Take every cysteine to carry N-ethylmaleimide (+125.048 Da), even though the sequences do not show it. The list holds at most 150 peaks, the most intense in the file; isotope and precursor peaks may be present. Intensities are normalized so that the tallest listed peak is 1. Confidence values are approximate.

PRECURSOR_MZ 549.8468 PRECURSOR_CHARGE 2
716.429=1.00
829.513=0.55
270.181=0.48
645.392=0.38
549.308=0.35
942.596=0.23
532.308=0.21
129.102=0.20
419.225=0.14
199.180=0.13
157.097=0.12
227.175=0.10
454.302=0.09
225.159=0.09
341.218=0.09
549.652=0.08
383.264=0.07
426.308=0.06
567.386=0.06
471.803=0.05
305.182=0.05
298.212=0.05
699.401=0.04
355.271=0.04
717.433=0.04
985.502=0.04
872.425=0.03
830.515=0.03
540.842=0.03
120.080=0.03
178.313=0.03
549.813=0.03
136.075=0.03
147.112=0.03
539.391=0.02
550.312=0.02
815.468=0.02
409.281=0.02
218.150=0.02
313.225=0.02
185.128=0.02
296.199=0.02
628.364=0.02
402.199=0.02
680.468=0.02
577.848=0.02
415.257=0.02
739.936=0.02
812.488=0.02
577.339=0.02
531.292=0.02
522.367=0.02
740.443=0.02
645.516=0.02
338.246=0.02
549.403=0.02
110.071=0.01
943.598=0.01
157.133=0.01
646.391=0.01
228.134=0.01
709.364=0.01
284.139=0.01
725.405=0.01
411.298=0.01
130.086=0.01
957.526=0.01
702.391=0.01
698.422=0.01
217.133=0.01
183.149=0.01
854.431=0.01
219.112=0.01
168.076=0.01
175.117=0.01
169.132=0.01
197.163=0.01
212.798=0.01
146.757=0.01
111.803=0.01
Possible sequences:
1. GVLLALLNSAK | 0.99
Modifications: none
Chemical formula: C50H91N13O14
Monoisotopic mass: 1097.6808 Da
Bonds covered: 9 of 10
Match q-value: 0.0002
Observed mass: 1097.679 Da
Explained peaks:
a2 129.102
y1-NH3 130.086
y1 147.112
b2 157.097
internal LA-CO 157.133
internal LA 185.128
internal LL-CO 199.180
y2 218.150
internal LL 227.175
internal LN 228.134
b3 270.181
internal LLA 298.212
y3 305.182
internal LLN 341.218
a4 355.271
b4 383.264
y4-NH3 402.199
internal LLAL 411.298
y8++ 415.257
y4 419.225
a5 426.308
b5 454.302
y9++ 471.803
y5 532.308
a6 539.391
p-H2O++ 540.842
b6 567.386
y6-NH3 628.364
y6 645.392
y6 iso1 646.391
b7 680.468
y7-H2O 698.422
y7-NH3 699.401
y7 716.429
y7 iso1 717.433
y8-NH3 812.488
y8 829.513
y8 iso1 830.515
y9 942.596
y9 iso1 943.598

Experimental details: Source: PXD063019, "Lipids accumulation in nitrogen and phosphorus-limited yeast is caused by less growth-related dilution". Species listed for the study: Yarrowia lipolytica and Rhodotorula toruloides. Experimental condition: strain: IFO0880; material: cells; method: label-free data-dependent acquisition, Orbitrap Fusion Lumos. Digested with trypsin. Ion dissociation was performed by HCD.